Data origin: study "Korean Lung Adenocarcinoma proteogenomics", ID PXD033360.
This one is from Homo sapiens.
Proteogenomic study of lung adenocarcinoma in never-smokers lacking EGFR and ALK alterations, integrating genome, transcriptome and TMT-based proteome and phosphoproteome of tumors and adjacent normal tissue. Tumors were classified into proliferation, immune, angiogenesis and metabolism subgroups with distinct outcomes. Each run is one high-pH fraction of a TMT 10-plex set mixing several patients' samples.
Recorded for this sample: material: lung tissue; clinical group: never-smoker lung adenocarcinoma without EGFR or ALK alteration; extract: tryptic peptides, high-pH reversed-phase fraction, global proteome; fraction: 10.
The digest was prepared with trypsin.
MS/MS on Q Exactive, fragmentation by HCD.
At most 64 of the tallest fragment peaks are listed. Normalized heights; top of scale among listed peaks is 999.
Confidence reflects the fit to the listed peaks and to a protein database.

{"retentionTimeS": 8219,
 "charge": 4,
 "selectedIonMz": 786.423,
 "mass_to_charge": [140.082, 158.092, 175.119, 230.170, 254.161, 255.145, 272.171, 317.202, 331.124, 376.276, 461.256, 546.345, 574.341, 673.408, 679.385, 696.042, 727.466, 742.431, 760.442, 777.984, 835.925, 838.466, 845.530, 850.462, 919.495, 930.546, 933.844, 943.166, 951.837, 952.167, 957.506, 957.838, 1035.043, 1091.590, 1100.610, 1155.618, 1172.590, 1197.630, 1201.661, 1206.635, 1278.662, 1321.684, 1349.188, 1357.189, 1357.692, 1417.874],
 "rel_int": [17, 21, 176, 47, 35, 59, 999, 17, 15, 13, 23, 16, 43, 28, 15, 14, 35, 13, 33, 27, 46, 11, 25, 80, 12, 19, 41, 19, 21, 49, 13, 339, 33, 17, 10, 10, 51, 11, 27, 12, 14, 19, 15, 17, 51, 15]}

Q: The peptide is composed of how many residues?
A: Its length is 27 residues.

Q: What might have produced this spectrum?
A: (tmt)-SSGIVSLGVGDRNIDRTELQTITNDPR
How sure: high

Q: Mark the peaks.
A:
y(2)	272.171
b(25)(3+)	957.838
y(1)	175.119
b(15)(2+)	850.462
y(2)-NH3	255.145
tag ion	230.170
b(4)	574.341
y(2)-H2O	254.161
b(6)	760.442
b(18)-NH3(2+)	1035.043
b(5)	673.408
b(11)	1201.661
b(3)	461.256
y(1)-NH3	158.092
b(8)	930.546
b(1)	317.202
b(19)-NH3(2+)	1091.590
a(4)	546.345
b(12)(2+)	679.385
int TND	331.124
b(18)(3+)	696.042
b(6)-H2O	742.431
b(24)(3+)	919.495
b(20)-NH3(2+)	1155.618

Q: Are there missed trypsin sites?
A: Cleavage did not occur after R12 and R16; the total is 2.